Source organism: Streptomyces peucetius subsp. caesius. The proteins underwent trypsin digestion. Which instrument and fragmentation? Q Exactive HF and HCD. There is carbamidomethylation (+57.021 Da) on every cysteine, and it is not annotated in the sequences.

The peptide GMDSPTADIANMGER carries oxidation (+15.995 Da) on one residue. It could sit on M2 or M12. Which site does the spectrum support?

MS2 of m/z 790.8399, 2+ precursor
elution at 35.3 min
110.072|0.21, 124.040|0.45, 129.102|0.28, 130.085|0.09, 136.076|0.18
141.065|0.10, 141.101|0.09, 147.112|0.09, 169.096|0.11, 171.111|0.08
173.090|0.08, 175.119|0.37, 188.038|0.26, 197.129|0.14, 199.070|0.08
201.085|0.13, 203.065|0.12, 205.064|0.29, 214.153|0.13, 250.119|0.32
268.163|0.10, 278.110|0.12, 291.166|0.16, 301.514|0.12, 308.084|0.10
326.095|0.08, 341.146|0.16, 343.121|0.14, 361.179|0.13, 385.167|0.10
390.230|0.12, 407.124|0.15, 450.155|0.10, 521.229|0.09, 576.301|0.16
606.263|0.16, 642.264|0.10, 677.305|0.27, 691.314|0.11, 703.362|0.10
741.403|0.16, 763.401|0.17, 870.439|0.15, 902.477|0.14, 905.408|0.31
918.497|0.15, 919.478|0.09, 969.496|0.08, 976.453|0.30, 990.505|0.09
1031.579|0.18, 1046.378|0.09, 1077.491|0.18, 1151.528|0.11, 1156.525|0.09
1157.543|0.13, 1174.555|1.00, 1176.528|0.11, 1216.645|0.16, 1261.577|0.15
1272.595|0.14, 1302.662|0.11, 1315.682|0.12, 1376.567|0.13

The site is M2, that is, GM[Oxidation]DSPTADIANMGER. y8 at 905.408, y9 at 976.453 and y11 at 1174.555: consistent with M2, not with M12.

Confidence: 99%
Assignments: 141.065: b2-CH4SO, 175.119: y1, 205.064: b2, 407.124: b4, 606.263: y5, 677.305: y6, 905.408: y8, 976.453: y9, 1077.491: y10, 1174.555: y11, 1261.577: y12